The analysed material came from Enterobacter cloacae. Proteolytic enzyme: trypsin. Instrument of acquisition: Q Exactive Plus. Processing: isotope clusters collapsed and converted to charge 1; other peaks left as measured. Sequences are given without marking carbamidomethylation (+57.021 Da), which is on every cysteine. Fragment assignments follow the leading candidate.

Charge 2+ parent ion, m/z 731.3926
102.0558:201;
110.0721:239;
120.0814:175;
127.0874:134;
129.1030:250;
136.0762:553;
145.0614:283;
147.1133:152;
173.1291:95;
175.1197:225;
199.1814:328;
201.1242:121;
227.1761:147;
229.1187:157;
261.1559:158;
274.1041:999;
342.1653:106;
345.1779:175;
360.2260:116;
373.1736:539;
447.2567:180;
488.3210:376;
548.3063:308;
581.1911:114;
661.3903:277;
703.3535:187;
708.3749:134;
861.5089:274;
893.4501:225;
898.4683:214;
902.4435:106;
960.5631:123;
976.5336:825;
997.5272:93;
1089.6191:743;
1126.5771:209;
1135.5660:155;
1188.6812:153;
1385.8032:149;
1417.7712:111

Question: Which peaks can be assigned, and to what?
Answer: 147.1133 [y1], 261.1559 [y2], 360.2260 [y3], 447.2567 [y4], 548.3063 [y5], 661.3903 [y6], 861.5089 [y8], 976.5336 [y9], 1089.6191 [y10], 1188.6812 [y11], 145.0614 [b2], 274.1041 [b3], 373.1736 [b4], 129.1030 [y1-H2O], 997.5272 [b10-H2O], 345.1779 [a4], 173.1291 [internal SI-CO], 199.1814 [internal II-CO], 201.1242 [internal SI], 227.1761 [internal II], 229.1187 [internal EV], 102.0558 [immonium E]

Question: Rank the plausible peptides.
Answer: SGEVIDSIITSVNK
Certainty: secure, 99%

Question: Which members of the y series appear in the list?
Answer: y1, y2, y3, y4, y5, y6, y8, y9, y10 and y11.

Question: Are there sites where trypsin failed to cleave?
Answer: No.

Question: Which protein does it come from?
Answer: Tar ligand binding domain-containing protein (HWQ14_16170, A0A7H8UGV2), residues 433 to 446.

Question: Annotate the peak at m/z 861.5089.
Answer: The peak at m/z 861.5089 is y8: the last 8 residues (SIITSVNK), charge 1+.